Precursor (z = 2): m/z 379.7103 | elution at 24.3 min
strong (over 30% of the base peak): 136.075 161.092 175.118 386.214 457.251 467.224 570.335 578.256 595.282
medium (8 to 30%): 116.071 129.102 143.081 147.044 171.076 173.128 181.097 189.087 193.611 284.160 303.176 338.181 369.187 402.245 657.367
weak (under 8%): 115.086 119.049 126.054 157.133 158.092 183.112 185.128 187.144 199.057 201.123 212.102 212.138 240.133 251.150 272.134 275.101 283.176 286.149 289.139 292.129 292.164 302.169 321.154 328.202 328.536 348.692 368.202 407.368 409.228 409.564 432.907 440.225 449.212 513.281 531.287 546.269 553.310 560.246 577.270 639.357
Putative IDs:
- TSLAPNR | 0.99
Chemical formula: C31H55N11O11 | Calculated mass: 757.4083 Da | Precursor mass error: -2.9 ppm | Share of listed intensity explained: 52% | Protein: Ephexin-1 (NGEF, Q8N5V2) | Position in protein: 594-600 | Protein's organism: Homo sapiens | Order not shown by the fragments: P5-N6
Annotation:
157.133	int(LA-CO)
158.092	y1-NH3
161.092	a2
171.076	b2-H2O
173.128	int(SL-CO)
175.118	y1
183.112	int(SL-H2O)
185.128	int(LA)
189.087	b2
201.123	int(SL)
212.102	int(PN)
272.134	y2-NH3
284.160	b3-H2O
302.169	b3
368.202	y3-H2O
369.187	y3-NH3
386.214	y3
440.225	y4-NH3
457.251	y4
553.310	y5-NH3
570.335	y5
639.357	y6-H2O
657.367	y6

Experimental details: Organism of origin: Homo sapiens. Method used for fragmentation: HCD.